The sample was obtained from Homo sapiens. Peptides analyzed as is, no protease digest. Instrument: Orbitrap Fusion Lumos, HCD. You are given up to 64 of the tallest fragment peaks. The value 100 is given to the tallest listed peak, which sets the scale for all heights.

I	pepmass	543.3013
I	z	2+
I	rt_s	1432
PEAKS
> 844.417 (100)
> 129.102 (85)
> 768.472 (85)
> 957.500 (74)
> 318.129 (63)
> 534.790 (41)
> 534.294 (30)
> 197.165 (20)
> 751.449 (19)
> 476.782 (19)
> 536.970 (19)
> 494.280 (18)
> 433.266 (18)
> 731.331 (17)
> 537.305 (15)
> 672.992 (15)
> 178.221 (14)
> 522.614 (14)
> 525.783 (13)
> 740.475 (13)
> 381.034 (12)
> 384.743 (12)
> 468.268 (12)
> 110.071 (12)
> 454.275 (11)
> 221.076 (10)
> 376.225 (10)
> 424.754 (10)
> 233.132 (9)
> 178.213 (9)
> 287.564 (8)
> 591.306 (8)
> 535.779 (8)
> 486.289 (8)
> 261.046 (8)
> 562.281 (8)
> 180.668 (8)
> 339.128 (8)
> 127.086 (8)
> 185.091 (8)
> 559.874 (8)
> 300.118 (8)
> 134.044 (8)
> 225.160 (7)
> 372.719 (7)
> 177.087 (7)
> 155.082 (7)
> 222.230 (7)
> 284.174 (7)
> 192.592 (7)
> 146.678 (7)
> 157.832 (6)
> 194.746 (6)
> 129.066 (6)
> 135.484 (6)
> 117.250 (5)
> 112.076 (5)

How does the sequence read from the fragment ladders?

From precursor m/z 543.3013 and charge 2+, the neutral mass comes to 1084.588 Da.

Here is the y series, read from the C-terminus and starting from water plus a proton (19.018):
y1 134.044: +115.026 = D
y2 221.076: +87.032 = S
y3 318.129: +97.053 = P
y ion 731.331: +413.202 = unidentified residues
y ion 844.417: +113.086 = L/I
y ion 957.500: +113.083 = L/I
MH+ - last y ion: 128.10 = K

Combined: KLL(413.202 Da)PSD. These steps give only the mass of each gap. Mass does not tell L from I, so L stands for either.

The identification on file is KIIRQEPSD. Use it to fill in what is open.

413.202 = RQE (calculated 413.202)
Peptide mass: 1084.588 Da (calculated).

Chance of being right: 99%
Ions assigned:
- y1+, 134.044
- PS internal, 185.091
- y2+, 221.076
- b2-NH3+, 225.160
- y3-H2O+, 300.118
- y3+, 318.129
- b6-NH3++, 376.225
- b6++, 384.743
- b7-NH3++, 424.754
- b7++, 433.266
- b8-NH3++, 468.268
- b8++, 476.782
- precursor-H2O++, 534.294
- precursor-NH3++, 534.790
- y6+, 731.331
- a6+, 740.475
- b6-NH3+, 751.449
- b6+, 768.472
- y7+, 844.417
- y8+, 957.500